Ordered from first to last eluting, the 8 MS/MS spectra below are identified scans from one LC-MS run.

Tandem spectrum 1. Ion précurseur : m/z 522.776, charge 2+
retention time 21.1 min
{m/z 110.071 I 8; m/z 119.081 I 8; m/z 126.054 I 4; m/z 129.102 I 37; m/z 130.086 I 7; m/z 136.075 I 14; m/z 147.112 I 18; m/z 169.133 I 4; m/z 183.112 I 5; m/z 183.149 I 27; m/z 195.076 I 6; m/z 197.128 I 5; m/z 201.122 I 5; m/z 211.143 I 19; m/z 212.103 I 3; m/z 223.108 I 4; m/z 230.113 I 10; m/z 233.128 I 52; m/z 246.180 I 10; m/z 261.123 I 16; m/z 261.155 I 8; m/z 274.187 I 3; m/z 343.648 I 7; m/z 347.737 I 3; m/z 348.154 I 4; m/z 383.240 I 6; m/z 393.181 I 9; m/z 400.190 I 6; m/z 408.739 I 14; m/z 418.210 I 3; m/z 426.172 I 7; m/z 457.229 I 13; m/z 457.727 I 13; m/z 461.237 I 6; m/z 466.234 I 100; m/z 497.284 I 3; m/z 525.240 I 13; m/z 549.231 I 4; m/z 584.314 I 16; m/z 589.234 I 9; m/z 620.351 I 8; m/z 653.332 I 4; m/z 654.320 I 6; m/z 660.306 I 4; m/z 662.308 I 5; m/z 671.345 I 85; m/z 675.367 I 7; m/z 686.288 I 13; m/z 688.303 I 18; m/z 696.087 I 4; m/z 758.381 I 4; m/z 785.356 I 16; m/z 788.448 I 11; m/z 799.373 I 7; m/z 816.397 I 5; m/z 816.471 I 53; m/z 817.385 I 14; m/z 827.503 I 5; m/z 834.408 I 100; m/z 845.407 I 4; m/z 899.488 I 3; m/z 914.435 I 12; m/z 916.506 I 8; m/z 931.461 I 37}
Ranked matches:
1. LPYSSNHVK (confidence 99%)
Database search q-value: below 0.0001
Organism: Flavobacterium johnsoniae
Observed mass: 1043.537 Da
Assignments: 834.408 (y7+), 466.234 (y8++), 671.345 (y6+), 233.128 (internal PY-CO), 931.461 (y8+), 129.102 (y1-H2O+), 183.149 (a2+), 211.143 (b2+), 147.112 (y1+), 584.314 (y5+), 261.123 (internal PY), 136.075 (immonium Y), 817.385 (y7-NH3+), 686.288 (internal PYSSNH), 457.727 (y8-H2O++ M+1), 457.229 (y8-H2O++), 914.435 (y8-NH3+), 246.180 (y2+), 110.071 (immonium H), 130.086 (y1-NH3+), 799.373 (b7+), 426.172 (internal SSNH), 383.240 (y3+), 461.237 (b4+), 654.320 (y6-NH3+), 400.190 (b7++), 816.397 (y7-H2O+), 662.308 (b6+), 653.332 (y6-H2O+), 348.154 (internal PYS), 549.231 (internal PYSSN), 497.284 (y4+)

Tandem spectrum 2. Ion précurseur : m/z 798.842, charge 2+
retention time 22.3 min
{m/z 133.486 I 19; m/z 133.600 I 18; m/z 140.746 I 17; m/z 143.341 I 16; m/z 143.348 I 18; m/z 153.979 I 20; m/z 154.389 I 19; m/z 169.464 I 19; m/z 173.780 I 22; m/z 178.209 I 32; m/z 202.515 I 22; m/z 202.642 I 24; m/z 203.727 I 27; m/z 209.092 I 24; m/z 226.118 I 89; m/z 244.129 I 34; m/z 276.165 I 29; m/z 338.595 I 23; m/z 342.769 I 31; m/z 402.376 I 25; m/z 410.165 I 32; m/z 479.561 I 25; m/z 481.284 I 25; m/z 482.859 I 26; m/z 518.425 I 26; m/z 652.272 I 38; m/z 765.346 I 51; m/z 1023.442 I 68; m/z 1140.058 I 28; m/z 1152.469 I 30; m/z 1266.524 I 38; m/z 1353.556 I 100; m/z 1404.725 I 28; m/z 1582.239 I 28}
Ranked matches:
1. DKSNEEELC[+57.0215]SETR (confidence 99%)
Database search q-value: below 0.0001
Organism: Flavobacterium johnsoniae
Observed mass: 1595.669 Da
Assignments: 1353.556 (y11+), 226.118 (b2-H2O+), 1023.442 (y8+), 765.346 (y6+), 1266.524 (y10+), 652.272 (y5+), 244.129 (b2+), 1152.469 (y9+), 276.165 (y2+)

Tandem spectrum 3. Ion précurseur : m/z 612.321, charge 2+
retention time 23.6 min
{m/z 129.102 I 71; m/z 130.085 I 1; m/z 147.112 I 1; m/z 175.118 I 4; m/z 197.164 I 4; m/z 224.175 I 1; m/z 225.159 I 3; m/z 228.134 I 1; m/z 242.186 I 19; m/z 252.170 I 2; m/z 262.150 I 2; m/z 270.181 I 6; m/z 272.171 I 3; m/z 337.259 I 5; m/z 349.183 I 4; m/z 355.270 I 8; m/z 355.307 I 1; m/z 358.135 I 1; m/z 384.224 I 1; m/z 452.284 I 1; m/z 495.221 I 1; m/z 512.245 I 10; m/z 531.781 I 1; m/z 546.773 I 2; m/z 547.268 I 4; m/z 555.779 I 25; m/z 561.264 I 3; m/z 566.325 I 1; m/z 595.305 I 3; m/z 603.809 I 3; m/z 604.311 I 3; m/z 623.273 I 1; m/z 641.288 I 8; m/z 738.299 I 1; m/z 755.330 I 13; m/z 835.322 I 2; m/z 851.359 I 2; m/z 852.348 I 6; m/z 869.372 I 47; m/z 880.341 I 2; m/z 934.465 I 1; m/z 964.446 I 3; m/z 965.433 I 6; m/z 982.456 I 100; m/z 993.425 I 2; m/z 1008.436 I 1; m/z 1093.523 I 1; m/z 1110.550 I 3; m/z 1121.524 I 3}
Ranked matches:
1. LKLNNEYSSR (confidence 99%)
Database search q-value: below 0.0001
Organism: Flavobacterium johnsoniae
Observed mass: 1222.627 Da
Assignments: 982.456 (y8+), 869.372 (y7+), 555.779 (y9++), 242.186 (b2+), 755.330 (y6+), 512.245 (y4+), 641.288 (y5+), 355.270 (b3+), 852.348 (y7-NH3+), 965.433 (y8-NH3+), 337.259 (b3-H2O+), 349.183 (y3+), 547.268 (y9-NH3++), 175.118 (y1+), 604.311 (parent-NH3++ M+1), 603.809 (parent-NH3++), 964.446 (y8-H2O+), 1110.550 (y9+), 225.159 (b2-NH3+), 546.773 (y9-H2O++), 262.150 (y2+), 851.359 (y7-H2O+), 452.284 (b4-NH3+), 738.299 (y6-NH3+), 1093.523 (y9-NH3+), 495.221 (y4-NH3+), 224.175 (b2-H2O+), 566.325 (b5-NH3+), 228.134 (internal LN), 358.135 (internal NNE), 623.273 (y5-H2O+)

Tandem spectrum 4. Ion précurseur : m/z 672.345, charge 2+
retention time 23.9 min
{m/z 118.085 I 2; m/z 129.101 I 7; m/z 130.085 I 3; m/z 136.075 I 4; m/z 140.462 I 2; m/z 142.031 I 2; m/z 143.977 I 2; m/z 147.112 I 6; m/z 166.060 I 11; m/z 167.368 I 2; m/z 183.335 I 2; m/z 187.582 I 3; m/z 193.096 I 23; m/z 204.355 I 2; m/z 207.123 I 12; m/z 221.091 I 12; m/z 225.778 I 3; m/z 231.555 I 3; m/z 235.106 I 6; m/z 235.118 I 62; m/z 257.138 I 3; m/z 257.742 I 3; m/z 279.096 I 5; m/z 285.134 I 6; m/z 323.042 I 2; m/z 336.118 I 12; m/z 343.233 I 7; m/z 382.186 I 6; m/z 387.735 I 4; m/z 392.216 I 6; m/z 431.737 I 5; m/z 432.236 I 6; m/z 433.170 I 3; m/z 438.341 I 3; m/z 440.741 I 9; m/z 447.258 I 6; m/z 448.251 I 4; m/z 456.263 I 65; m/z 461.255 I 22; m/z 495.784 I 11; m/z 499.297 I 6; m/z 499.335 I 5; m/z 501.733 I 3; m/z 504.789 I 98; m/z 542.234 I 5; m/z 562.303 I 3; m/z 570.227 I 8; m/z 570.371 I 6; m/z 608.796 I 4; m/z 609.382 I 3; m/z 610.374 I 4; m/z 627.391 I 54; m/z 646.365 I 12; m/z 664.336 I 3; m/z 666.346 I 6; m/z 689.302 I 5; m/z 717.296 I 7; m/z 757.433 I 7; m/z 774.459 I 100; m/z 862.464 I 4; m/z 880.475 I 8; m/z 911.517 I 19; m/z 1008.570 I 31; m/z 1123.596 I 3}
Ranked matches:
1. GYDPHFGARPVK (confidence 99%)
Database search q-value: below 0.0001
Organism: Flavobacterium johnsoniae
Observed mass: 1342.675 Da
Assignments: 774.459 (y7+), 504.789 (y9++), 456.263 (y8++), 235.118 (internal PH), 627.391 (y6+), 1008.570 (y9+), 193.096 (a2+), 911.517 (y8+), 207.123 (internal PH-CO), 221.091 (b2+), 336.118 (b3+), 570.227 (b5+), 343.233 (y3+), 129.101 (y1-H2O+), 717.296 (b6+), 757.433 (y7-NH3+), 570.371 (y5+), 382.186 (internal PHF), 147.112 (y1+), 285.134 (internal HF), 666.346 (internal PHFGAR), 432.236 (internal FGAR), 542.234 (a5+), 689.302 (a6+), 279.096 (internal YD), 499.335 (y4+), 136.075 (immonium Y), 387.735 (y7++), 1123.596 (y10+), 433.170 (b4+), 562.303 (y10++), 257.138 (internal HF-CO), 130.085 (y1-NH3+)

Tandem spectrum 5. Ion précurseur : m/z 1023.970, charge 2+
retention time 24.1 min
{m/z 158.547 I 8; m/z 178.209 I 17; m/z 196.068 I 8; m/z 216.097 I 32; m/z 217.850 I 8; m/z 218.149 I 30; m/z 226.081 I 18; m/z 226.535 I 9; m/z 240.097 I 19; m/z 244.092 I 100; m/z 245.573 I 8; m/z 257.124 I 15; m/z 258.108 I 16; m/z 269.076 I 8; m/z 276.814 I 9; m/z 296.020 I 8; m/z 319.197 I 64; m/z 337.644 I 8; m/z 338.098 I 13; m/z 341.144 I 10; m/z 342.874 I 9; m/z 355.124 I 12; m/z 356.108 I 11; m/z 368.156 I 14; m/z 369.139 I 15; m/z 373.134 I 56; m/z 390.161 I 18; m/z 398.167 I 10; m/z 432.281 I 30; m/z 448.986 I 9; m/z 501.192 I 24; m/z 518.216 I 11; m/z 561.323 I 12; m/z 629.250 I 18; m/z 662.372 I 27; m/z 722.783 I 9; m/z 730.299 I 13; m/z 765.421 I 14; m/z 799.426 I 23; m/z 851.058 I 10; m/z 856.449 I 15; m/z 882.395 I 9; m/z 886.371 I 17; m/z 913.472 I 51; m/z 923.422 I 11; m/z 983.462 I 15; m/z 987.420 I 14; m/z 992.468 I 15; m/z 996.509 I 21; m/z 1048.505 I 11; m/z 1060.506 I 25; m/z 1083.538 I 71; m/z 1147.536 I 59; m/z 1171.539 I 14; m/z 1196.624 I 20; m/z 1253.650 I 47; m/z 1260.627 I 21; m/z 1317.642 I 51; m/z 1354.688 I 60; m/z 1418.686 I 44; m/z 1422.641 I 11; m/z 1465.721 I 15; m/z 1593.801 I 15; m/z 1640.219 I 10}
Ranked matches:
1. NEEQQTGLSM[+15.9949]GGHTEITAK (confidence 99%)
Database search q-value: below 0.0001
Organism: Flavobacterium johnsoniae
Observed mass: 2045.925 Da
Assignments: 244.092 (b2+), 1083.538 (y11-CH4SO+), 319.197 (y3+), 1354.688 (y14-CH4SO+), 1147.536 (y11+), 373.134 (b3+), 913.472 (y9+), 1317.642 (y13+), 1253.650 (y13-CH4SO+), 1418.686 (y14+), 216.097 (a2+), 218.149 (y2+), 432.281 (y4+), 662.372 (y6+), 1060.506 (y10+), 501.192 (b4+), 799.426 (y7+), 1260.627 (y12+), 996.509 (y10-CH4SO+), 1196.624 (y12-CH4SO+), 240.097 (internal EQ-H2O), 226.081 (b2-H2O+), 629.250 (b5+), 258.108 (internal EQ), 856.449 (y8+), 257.124 (internal QQ), 368.156 (internal HTE), 730.299 (b6+), 561.323 (y5+), 355.124 (b3-H2O+), 356.108 (b3-NH3+), 882.395 (b8-H2O+)

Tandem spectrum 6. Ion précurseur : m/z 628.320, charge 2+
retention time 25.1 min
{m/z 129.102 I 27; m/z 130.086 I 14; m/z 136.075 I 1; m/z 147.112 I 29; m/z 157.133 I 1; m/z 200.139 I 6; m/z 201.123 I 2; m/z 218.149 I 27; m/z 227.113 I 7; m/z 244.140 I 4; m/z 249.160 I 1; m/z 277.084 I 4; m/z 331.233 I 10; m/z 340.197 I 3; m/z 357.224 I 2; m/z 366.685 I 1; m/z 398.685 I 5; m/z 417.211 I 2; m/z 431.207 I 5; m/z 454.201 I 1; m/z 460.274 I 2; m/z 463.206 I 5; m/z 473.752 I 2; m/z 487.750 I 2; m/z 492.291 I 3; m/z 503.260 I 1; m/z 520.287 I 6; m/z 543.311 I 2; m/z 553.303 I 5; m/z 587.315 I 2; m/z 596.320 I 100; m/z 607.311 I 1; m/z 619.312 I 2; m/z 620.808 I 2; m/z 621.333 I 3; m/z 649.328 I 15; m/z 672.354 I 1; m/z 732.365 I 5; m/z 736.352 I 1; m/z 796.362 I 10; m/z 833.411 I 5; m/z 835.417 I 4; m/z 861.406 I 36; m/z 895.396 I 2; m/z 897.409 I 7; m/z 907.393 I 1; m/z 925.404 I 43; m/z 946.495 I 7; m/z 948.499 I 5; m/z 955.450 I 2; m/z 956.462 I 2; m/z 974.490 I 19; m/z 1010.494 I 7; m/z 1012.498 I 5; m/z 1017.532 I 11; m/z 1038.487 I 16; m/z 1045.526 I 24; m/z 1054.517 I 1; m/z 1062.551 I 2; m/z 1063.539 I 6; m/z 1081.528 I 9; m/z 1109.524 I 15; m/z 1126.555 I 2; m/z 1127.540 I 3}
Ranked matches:
1. SRLYEM[+15.9949]ELAK (confidence 99%)
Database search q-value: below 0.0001
Organism: Flavobacterium johnsoniae
Observed mass: 1254.625 Da
Assignments: 596.320 (parent-CH4SO++), 925.404 (b7+), 861.406 (b7-CH4SO+), 147.112 (y1+), 218.149 (y2+), 129.102 (y1-H2O+), 1045.526 (b9-CH4SO+), 974.490 (b8-CH4SO+), 1038.487 (b8+), 1109.524 (b9+), 649.328 (b5+), 130.086 (y1-NH3+), 796.362 (b6+), 331.233 (y3+), 1081.528 (a9+), 227.113 (b2-NH3+), 1010.494 (a8+), 897.409 (a7+), 200.139 (y2-H2O+), 520.287 (b4+), 948.499 (y8-CH4SO+), 732.365 (b6-CH4SO+), 398.685 (b6++), 463.206 (b7++), 1012.498 (y8+), 244.140 (b2+), 835.417 (y7-CH4SO+), 277.084 (internal EM[+15.9949]), 621.333 (a5+), 492.291 (a4+), 340.197 (b3-NH3+), 201.123 (y2-NH3+), 619.312 (parent-H2O++), 543.311 (y5-CH4SO+), 357.224 (b3+), 460.274 (y4+), 907.393 (b7-H2O+), 672.354 (y6-CH4SO+), 736.352 (y6+), 607.311 (y5+), 503.260 (b4-NH3+), 136.075 (immonium Y), 454.201 (b7-H2O++)

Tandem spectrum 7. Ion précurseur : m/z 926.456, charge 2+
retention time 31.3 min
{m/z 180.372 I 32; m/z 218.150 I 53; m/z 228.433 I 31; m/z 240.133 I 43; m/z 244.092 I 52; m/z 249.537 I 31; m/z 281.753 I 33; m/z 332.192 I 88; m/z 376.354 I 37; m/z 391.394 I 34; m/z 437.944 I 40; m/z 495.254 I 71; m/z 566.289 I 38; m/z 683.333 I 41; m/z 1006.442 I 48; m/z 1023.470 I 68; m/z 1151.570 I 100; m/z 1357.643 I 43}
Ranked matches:
1. GTVNESLKQAEEAYNAK (confidence 90%)
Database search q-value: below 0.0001
Organism: Flavobacterium johnsoniae
Observed mass: 1850.897 Da
Assignments: 1151.570 (y10+), 332.192 (y3+), 495.254 (y4+), 1023.470 (y9+), 218.150 (y2+), 244.092 (internal NE), 1006.442 (y9-NH3+), 1357.643 (b13+), 240.133 (b3-H2O+), 683.333 (b7-H2O+), 566.289 (y5+)

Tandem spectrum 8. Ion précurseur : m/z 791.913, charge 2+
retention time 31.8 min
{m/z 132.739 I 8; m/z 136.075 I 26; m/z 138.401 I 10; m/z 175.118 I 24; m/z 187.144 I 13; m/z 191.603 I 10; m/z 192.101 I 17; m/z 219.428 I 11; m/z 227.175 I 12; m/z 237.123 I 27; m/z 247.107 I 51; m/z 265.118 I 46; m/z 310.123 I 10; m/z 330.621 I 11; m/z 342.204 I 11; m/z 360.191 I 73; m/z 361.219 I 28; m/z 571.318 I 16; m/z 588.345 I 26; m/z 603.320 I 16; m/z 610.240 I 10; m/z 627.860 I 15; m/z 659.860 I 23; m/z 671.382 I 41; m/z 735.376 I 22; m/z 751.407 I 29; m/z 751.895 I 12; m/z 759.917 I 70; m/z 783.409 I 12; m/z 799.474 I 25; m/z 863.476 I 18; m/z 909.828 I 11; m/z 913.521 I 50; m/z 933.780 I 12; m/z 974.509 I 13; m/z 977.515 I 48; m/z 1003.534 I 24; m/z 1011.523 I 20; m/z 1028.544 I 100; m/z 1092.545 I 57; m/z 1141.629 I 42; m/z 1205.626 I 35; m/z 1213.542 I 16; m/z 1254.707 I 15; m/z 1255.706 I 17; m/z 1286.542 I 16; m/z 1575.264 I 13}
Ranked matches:
1. YTLLDNKM[+15.9949]NISVR (confidence 99%)
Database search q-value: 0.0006
Organism: Flavobacterium johnsoniae
Observed mass: 1581.811 Da
Assignments: 1028.544 (y9-CH4SO+), 360.191 (b3-H2O+), 759.917 (parent-CH4SO++), 1092.545 (y9+), 247.107 (b2-H2O+), 913.521 (y8-CH4SO+), 977.515 (y8+), 265.118 (b2+), 1141.629 (y10-CH4SO+), 671.382 (y6-CH4SO+), 1205.626 (y10+), 361.219 (y3+), 237.123 (a2+), 588.345 (y5+), 136.075 (immonium Y), 799.474 (y7-CH4SO+), 175.118 (y1+), 659.860 (y11++), 735.376 (y6+), 863.476 (y7+), 1255.706 (y11-CH4SO+ M+1), 603.320 (y10++), 571.318 (y5-NH3+), 627.860 (y11-CH4SO++), 1254.707 (y11-CH4SO+), 227.175 (internal LL), 783.409 (parent-NH3++), 342.204 (internal LLD)

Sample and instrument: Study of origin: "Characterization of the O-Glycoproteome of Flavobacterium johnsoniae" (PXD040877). The origin of the sample is Flavobacterium johnsoniae UW101. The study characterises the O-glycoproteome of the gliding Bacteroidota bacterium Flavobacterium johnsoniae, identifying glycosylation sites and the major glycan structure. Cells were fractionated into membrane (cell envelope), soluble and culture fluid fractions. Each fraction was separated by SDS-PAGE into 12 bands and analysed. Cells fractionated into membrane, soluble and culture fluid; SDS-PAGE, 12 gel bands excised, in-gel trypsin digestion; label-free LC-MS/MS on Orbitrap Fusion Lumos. The proteins were cleaved with trypsin. The experiment used Orbitrap Fusion Lumos as its mass spectrometer.